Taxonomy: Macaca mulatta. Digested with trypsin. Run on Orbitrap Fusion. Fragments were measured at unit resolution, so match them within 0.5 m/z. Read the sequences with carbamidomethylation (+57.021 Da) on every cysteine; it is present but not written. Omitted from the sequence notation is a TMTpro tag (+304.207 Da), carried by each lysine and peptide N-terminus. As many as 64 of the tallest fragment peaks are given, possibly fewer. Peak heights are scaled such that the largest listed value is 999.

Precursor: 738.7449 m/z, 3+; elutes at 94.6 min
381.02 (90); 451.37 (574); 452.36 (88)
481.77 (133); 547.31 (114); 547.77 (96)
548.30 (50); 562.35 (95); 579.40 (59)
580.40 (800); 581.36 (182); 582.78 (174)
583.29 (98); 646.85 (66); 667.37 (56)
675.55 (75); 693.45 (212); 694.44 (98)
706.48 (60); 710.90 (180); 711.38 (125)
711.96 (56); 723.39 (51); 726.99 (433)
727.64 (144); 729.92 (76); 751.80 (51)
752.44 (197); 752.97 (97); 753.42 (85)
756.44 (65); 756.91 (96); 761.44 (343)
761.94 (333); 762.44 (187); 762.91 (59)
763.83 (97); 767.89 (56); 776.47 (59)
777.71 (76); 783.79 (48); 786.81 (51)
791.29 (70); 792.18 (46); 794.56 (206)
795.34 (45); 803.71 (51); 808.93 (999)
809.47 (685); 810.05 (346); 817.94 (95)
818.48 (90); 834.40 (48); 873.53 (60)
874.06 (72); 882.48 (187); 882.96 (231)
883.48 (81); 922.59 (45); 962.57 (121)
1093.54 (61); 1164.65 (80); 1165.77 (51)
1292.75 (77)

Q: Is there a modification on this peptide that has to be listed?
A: No reportable modification.

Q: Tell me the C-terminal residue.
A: Lysine, symbol K.

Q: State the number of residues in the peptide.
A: The peptide is 15 residues long.

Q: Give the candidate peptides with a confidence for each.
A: AGGPFEVMAQQTLEK
How sure: 99%

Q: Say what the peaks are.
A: y1 451.37, y1 isotope 452.36, b7++ 481.77, b8++ 547.31, y2-H2O 562.35, y2 580.40, y2 isotope 581.36, b9++ 582.78, b10++ 646.85, y9-H2O++ 667.37, y3-H2O 675.55, y3 693.45, y3 isotope 694.44, a5 706.48, b11++ 710.90, b12-H2O++ 752.44, b12++ 761.44, y4-H2O 776.47, y4 794.56, b13-H2O++ 808.93, b13++ 817.94, b14-H2O++ 873.53, b14++ or y13-H2O++ 882.48, y5 922.59, b7 962.57, b8 1093.54, b9 1164.65, b9 isotope 1165.77, b10 1292.75

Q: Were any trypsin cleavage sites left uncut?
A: Missed cleavages: none.

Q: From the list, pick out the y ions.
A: y1, y2, y3, y4 and y5.